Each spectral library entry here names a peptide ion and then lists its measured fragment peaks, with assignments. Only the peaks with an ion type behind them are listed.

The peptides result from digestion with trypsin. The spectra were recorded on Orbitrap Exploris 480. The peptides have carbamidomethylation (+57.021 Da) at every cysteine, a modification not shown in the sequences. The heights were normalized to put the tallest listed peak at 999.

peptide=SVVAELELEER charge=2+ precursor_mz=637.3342
159.113 [430] [a2] 171.113 [104] [int(VA)] 175.119 [167] [y1] 187.108 [523] [b2]
215.139 [95] [int(EL-CO)] 243.134 [99] [int(EL)] 286.177 [145] [b3] 546.288 [151] [y4]
675.330 [272] [y5] 788.415 [406] [y6] 917.457 [521] [y7] 988.494 [999] [y8]
1087.563 [623] [y9]
Match probability: 99%

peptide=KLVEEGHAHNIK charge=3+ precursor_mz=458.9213
110.071 [469] [immonium H] 129.102 [980] [y1-H2O] 130.086 [377] [y1-NH3] 147.113 [999] [y1]
508.747 [91] [y9-H2O(2+)] 511.299 [94] [y4] 582.335 [105] [y5] 905.458 [127] [y8]
1034.500 [290] [y9] 1098.531 [85] [b10-NH3] 1115.558 [140] [b10] 1133.568 [394] [y10]
1246.654 [160] [y11]
Match probability: 99%

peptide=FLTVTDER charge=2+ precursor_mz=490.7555
120.081 [999] [immonium F] 175.119 [254] [y1] 233.165 [300] [a2] 261.160 [108] [b2]
304.162 [207] [y2] 520.236 [152] [y4] 619.305 [157] [y5] 720.352 [790] [y6]
Match probability: 99%

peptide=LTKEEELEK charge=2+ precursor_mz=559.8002
129.102 [509] [y1-H2O] 130.086 [83] [y1-NH3] 147.113 [158] [y1] 187.144 [143] [a2]
215.139 [72] [b2] 230.150 [62] [int(TK)] 258.145 [193] [y2-H2O] 276.155 [48] [y2]
516.230 [45] [int(KEEE)] 629.313 [67] [y5-H2O] 647.324 [155] [y5] 730.358 [85] [b6]
758.357 [192] [y6-H2O] 776.366 [577] [y6] 887.444 [197] [y7-NH3] 904.460 [999] [y7]
987.497 [74] [y8-H2O] 1005.510 [726] [y8] 1118.596 [422] [p]
Match probability: 99%

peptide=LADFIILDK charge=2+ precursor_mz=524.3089
120.081 [999] [immonium F] 129.102 [750] [y1-H2O] 130.086 [128] [y1-NH3] 147.113 [255] [y1]
157.133 [629] [a2] 185.129 [310] [b2] 235.108 [279] [int(DF-CO)] 262.140 [215] [y2]
263.103 [246] [int(DF)] 300.156 [197] [b3] 334.140 [167] [int(ADF)] 375.224 [397] [y3]
376.187 [398] [int(DFI)] 447.224 [228] [b4] 488.307 [406] [y4] 489.270 [214] [int(DFII)]
560.308 [149] [b5] 601.392 [239] [y5] 748.463 [224] [y6] 863.487 [732] [y7]
934.524 [566] [y8]
Match probability: 99%